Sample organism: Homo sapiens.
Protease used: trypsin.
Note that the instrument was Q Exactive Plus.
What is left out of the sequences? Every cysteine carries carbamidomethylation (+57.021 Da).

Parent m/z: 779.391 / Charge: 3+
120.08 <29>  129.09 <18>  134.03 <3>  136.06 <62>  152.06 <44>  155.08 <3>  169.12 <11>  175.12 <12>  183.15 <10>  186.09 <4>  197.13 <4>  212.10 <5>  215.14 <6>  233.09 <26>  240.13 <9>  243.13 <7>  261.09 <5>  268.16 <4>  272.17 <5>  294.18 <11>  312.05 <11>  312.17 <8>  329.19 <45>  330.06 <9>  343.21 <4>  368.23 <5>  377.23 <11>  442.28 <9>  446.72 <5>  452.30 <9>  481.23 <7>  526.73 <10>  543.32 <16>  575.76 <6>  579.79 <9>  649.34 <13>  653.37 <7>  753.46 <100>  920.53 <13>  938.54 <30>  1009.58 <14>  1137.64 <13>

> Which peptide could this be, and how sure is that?
RIS(ph)IVENCFGAAGQPLTIPGR (99%)

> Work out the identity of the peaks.
imm F at 120.08, internal PG at 155.08, y1 at 175.12, internal GQ at 186.09, internal LT-H2O at 197.13, internal LT at 215.14, internal IPG at 268.16, y3-NH3 at 312.17, y3 at 329.19, y7-H2O 2+ at 368.23, y7 2+ at 377.23, y4 at 442.28, b7 2+ at 446.72, b4-H3PO4 at 452.30, b8 2+ at 526.73, y5 at 543.32, b10-H3PO4 2+ at 579.79, b5 at 649.34, y7 at 753.46, y9-H2O at 920.53, y9 at 938.54, y10 at 1009.58, y12 at 1137.64

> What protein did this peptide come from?
Pleckstrin homology domain-containing family F member 2 (PLEKHF2, Q9H8W4), residues 14 to 34.

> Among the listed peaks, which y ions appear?
y1, y3, y4, y5, y7, y9, y10 and y12.